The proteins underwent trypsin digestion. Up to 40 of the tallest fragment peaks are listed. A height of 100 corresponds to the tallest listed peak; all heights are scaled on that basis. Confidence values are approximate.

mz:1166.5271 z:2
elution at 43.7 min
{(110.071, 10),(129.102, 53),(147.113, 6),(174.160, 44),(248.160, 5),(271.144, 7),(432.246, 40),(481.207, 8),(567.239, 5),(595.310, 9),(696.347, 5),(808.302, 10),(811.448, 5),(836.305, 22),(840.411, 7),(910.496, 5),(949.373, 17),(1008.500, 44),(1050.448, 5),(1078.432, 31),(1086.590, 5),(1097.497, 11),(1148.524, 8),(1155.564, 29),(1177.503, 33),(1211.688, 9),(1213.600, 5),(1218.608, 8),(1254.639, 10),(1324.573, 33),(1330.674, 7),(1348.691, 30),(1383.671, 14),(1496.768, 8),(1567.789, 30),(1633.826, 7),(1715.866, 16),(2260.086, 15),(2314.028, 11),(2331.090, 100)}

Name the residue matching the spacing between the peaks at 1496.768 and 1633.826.
Delta = 137.058; match: histidine (H) (residue mass 137.059).

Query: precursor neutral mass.
2331.040 Da, i.e. (m/z − 1.00728) × 2.

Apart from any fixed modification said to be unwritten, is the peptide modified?
Yes. What should be reported: cyclisation to pyroglutamate on the N-terminus.

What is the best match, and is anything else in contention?
[Gln->pyro-Glu]-QVEDEDHLEVFPAGSTYPSTK, probability 0.90

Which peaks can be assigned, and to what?
immonium H (110.071), y1-H2O (129.102), y1 (147.113), y2 (248.160), y4 (432.246), y5 (595.310), b7 (836.305), y8 (840.411), y10 (1008.500), b9 (1078.432), y11 (1155.564), b10 (1177.503), y12 (1254.639), b11 (1324.573), y13 (1383.671), y14 (1496.768), y15 (1633.826)

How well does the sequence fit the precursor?
Expected m/z 1166.5344; deviation -6.3 ppm.

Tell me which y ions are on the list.
y1, y2, y4, y5, y8, y10, y11, y12, y13, y14 and y15.

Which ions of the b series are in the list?
b7, b9, b10 and b11.

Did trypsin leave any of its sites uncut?
No missed sites.